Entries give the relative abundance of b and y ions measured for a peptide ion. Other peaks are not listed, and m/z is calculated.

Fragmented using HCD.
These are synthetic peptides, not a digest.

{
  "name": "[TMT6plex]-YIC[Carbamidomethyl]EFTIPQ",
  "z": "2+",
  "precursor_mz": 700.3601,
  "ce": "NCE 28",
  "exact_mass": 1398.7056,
  "peaks": [[147.076, 8, "y1"], [244.129, 100, "y2"], [357.213, 2, "y3"], [393.234, 1, "b1"], [506.318, 2, "b2"], [666.348, 2, "b3"], [795.391, 5, "b4"], [942.459, 4, "b5"], [1043.507, 18, "b6"], [1156.591, 20, "b7"]]
}

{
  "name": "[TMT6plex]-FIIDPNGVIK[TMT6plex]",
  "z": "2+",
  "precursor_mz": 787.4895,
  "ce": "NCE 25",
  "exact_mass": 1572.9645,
  "peaks": [[376.276, 15, "y1"], [377.239, 12, "b1"], [489.360, 6, "y2"], [490.323, 15, "b2"], [603.407, 12, "b3"], [645.450, 3, "y4"], [718.434, 100, "b4"], [759.493, 2, "y5"], [856.545, 83, "y6"], [929.529, 1, "b6"], [971.572, 7, "y7"], [1084.656, 6, "y8"], [1197.740, 4, "y9"], [1198.703, 5, "b9"]]
}

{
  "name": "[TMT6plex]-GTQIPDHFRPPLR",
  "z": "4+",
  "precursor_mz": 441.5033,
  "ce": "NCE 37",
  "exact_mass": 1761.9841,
  "peaks": [[175.119, 33, "y1"], [241.658, 1, "y4^2"], [287.192, 8, "b1"], [288.203, 1, "y2"], [308.184, 3, "y7^3"], [319.708, 1, "y5^2"], [378.877, 4, "y9^3"], [385.256, 3, "y3"], [388.239, 42, "b2"], [393.243, 8, "y6^2"], [461.772, 77, "y7^2"], [482.309, 33, "y4"], [516.298, 100, "b3"], [519.286, 16, "y8^2"], [567.812, 72, "y9^2"], [624.354, 2, "y10^2"], [629.382, 5, "b4"], [638.410, 1, "y5"], [726.435, 1, "b5"], [785.478, 1, "y6"], [978.521, 2, "b7"]]
}

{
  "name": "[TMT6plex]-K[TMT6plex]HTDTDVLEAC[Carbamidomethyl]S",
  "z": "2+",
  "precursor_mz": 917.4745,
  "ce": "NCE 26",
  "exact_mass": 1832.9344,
  "peaks": [[266.081, 11, "y2"], [337.118, 3, "y3"], [466.160, 2, "y4"], [578.822, 39, "b6^2"], [579.244, 2, "y5"], [587.428, 5, "b1"], [628.356, 35, "b7^2"], [678.313, 2, "y6"], [684.898, 50, "b8^2"], [724.487, 2, "b2"], [749.419, 100, "b9^2"], [784.938, 80, "b10^2"], [864.953, 36, "b11^2"], [894.387, 1, "y8"], [940.562, 9, "b4"], [1156.636, 7, "b6"], [1247.521, 1, "y11"], [1255.705, 5, "b7"], [1368.789, 5, "b8"], [1497.831, 4, "b9"], [1568.868, 3, "b10"]]
}

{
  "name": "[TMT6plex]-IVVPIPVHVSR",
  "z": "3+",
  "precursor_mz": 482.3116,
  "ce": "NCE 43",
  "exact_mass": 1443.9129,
  "peaks": [[175.119, 10, "y1"], [249.643, 12, "y4^2"], [262.151, 6, "y2"], [299.177, 2, "y5^2"], [343.254, 26, "b1"], [347.703, 2, "y6^2"], [361.219, 11, "y3"], [442.323, 72, "b2"], [498.278, 18, "y4"], [541.391, 100, "b3"], [597.347, 8, "y5"], [638.444, 2, "b4"], [694.399, 38, "y6"], [751.528, 5, "b5"]]
}

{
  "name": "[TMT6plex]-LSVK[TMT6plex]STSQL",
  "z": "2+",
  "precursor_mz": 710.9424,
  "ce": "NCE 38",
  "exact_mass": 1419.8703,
  "peaks": [[132.102, 2, "y1"], [260.160, 6, "y2"], [343.254, 76, "b1"], [347.193, 3, "y3"], [430.286, 47, "b2"], [443.810, 44, "b4^2"], [487.326, 31, "b5^2"], [529.355, 34, "b3"], [537.850, 58, "b6^2"], [581.366, 77, "b7^2"], [645.395, 100, "b8^2"], [886.613, 9, "b4"], [892.530, 36, "y6"], [973.645, 5, "b5"], [991.599, 15, "y7"], [1078.631, 65, "y8"], [1161.724, 5, "b7"]]
}

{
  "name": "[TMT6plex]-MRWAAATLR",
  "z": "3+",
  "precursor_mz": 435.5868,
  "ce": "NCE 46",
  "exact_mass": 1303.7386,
  "peaks": [[175.119, 100, "y1"], [259.160, 22, "b2^2"], [288.203, 12, "y2"], [352.199, 5, "b3^2"], [361.211, 28, "b1"], [387.718, 12, "b4^2"], [389.251, 11, "y3"], [423.236, 15, "b5^2"], [458.755, 4, "b6^2"], [460.288, 19, "y4"], [517.312, 5, "b2"], [531.325, 18, "y5"], [602.362, 17, "y6"], [703.391, 1, "b3"], [774.428, 4, "b4"], [788.441, 8, "y7"], [845.465, 6, "b5"]]
}

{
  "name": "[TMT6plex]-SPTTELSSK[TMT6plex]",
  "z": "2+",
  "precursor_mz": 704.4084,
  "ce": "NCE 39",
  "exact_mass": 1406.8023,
  "peaks": [[317.202, 100, "b1"], [376.276, 20, "y1"], [414.255, 1, "b2"], [463.308, 19, "y2"], [515.303, 6, "b3"], [546.311, 4, "y8^2"], [550.340, 28, "y3"], [616.350, 5, "b4"], [663.424, 18, "y4"], [745.393, 15, "b5"], [792.466, 7, "y5"], [858.477, 7, "b6"], [893.514, 8, "y6"], [945.509, 5, "b7"], [994.562, 4, "y7"], [1032.541, 2, "b8"], [1091.615, 32, "y8"]]
}

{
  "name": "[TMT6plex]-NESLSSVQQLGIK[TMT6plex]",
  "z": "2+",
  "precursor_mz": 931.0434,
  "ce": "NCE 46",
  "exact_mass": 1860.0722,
  "peaks": [[344.213, 69, "b1"], [376.276, 67, "y1"], [473.256, 91, "b2"], [489.360, 14, "y2"], [546.381, 33, "y3"], [560.288, 100, "b3"], [659.465, 13, "y4"], [673.372, 45, "b4"], [760.404, 48, "b5"], [787.524, 3, "y5"], [847.436, 37, "b6"], [915.582, 2, "y6"], [946.504, 10, "b7"], [1074.563, 11, "b8"], [1202.621, 3, "b9"]]
}

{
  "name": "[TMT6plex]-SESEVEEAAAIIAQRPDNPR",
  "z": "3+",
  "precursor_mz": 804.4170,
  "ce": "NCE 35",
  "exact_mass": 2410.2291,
  "peaks": [[175.119, 24, "y1"], [272.172, 23, "y2"], [317.202, 9, "b1"], [386.215, 100, "y3"], [441.731, 2, "y7^2"], [446.245, 12, "b2"], [477.249, 3, "y8^2"], [501.242, 3, "y4"], [533.277, 7, "b3"], [533.791, 2, "y9^2"], [598.294, 26, "y5"], [625.852, 3, "y11^2"], [661.370, 2, "y12^2"], [662.319, 34, "b4"], [696.889, 11, "y13^2"], [761.388, 43, "b5"], [825.932, 4, "y15^2"], [875.466, 12, "y16^2"], [890.430, 31, "b6"], [907.478, 11, "b15^2"], [939.987, 4, "y17^2"], [953.491, 5, "y8"], [983.503, 14, "y18^2"], [1013.518, 84, "b17^2"], [1019.473, 25, "b7"], [1048.024, 6, "y19^2"], [1066.575, 6, "y9"], [1070.540, 15, "b18^2"], [1090.510, 16, "b8"], [1119.066, 12, "b19^2"], [1161.547, 14, "b9"], [1232.584, 24, "b10"], [1345.668, 7, "b11"], [1458.753, 3, "b12"]]
}

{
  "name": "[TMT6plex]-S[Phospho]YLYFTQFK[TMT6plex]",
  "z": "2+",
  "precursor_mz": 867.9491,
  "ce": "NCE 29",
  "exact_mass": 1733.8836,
  "peaks": [[376.276, 78, "y1"], [397.169, 100, "b1"], [523.344, 65, "y2"], [560.232, 9, "b2"], [651.403, 43, "y3"], [673.316, 62, "b3"], [752.450, 76, "y4"], [836.379, 55, "b4"], [899.519, 92, "y5"], [983.448, 22, "b5"], [1062.582, 68, "y6"], [1084.495, 2, "b6"], [1175.666, 34, "y7"], [1212.554, 5, "b7"], [1338.729, 52, "y8"], [1359.622, 9, "b8"]]
}

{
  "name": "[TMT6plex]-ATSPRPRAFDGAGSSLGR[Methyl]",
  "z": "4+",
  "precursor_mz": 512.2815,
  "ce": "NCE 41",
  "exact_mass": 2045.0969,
  "peaks": [[180.124, 1, "y3^2"], [189.135, 40, "y1"], [223.640, 2, "y4^2"], [246.156, 41, "y2"], [267.156, 3, "y5^2"], [301.207, 41, "b1"], [332.536, 16, "b7^3"], [356.215, 3, "b8^3"], [359.240, 38, "y3"], [371.724, 13, "b5^2"], [402.255, 62, "b2"], [405.238, 6, "b9^3"], [420.250, 11, "b6^2"], [443.581, 100, "b10^3"], [446.272, 54, "y4"], [462.588, 13, "b11^3"], [486.267, 6, "b12^3"], [489.287, 100, "b3"], [505.274, 15, "b13^3"], [519.946, 12, "y15^3"], [533.304, 31, "y5"], [533.820, 2, "b8^2"], [534.285, 16, "b14^3"], [548.957, 6, "y16^3"], [563.295, 10, "b15^3"], [582.640, 8, "y17^3"], [590.326, 59, "y6"], [600.990, 2, "b16^3"], [607.354, 9, "b9^2"], [619.997, 8, "b17^3"], [652.839, 18, "y13^2"], [661.363, 11, "y7"], [664.867, 7, "b10^2"], [693.378, 4, "b11^2"], [718.384, 52, "y8"], [728.897, 6, "b12^2"], [757.407, 4, "b13^2"], [779.416, 3, "y15^2"], [800.923, 2, "b14^2"], [822.932, 2, "y16^2"], [833.411, 4, "y9"], [844.439, 2, "b15^2"], [980.480, 3, "y10"], [1051.517, 2, "y11"]]
}

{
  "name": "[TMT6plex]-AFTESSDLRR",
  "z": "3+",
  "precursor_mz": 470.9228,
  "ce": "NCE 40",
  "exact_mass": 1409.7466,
  "peaks": [[166.114, 3, "y2^2"], [175.119, 91, "y1"], [222.656, 100, "y3^2"], [280.169, 3, "y4^2"], [301.207, 51, "b1"], [323.685, 3, "y5^2"], [331.220, 2, "y2"], [367.201, 20, "y6^2"], [431.723, 2, "y7^2"], [444.304, 9, "y3"], [448.276, 51, "b2"], [482.246, 4, "y8^2"], [549.323, 31, "b3"], [555.781, 7, "y9^2"], [618.825, 2, "b9^2"], [646.363, 2, "y5"], [678.366, 20, "b4"], [733.395, 3, "y6"], [765.398, 4, "b5"], [852.430, 2, "b6"], [963.485, 2, "y8"], [967.457, 14, "b7"]]
}